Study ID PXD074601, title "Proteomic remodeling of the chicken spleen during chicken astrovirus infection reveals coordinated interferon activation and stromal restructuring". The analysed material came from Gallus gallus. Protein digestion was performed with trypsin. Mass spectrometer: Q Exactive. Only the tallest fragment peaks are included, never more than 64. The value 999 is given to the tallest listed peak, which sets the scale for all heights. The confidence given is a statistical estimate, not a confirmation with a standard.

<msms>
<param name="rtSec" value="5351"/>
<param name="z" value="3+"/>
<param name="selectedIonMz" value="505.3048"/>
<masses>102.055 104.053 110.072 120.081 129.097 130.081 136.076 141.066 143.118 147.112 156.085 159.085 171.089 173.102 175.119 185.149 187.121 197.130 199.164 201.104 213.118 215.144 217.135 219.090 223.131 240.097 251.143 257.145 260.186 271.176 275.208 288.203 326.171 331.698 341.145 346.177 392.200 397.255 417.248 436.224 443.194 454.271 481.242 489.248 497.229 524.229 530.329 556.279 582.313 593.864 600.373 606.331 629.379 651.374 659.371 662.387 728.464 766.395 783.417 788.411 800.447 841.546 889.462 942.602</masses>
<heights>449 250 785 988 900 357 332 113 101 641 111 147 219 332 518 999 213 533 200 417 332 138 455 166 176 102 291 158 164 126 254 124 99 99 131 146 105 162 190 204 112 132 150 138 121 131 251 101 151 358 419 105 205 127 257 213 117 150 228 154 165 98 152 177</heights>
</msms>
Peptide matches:
- VIDPFTIKPLDKK, firm, 99%
Modifications: none
Elemental formula: C72H120N16O19
Monoisotopic mass: 1512.8916 Da
Bonds covered: 8 of 12
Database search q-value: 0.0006
Source protein: Transketolase (TKT, F1P1A5)
Order taken from the database: V1-I2, P4-F5, P9-D11
Matched peaks: {"120.081": "immonium F", "147.112": "y1", "275.208": "y2", "593.864": "y10(2+)", "600.373": "y5", "651.374": "y11(2+)", "728.464": "y6", "841.546": "y7", "942.602": "y8"}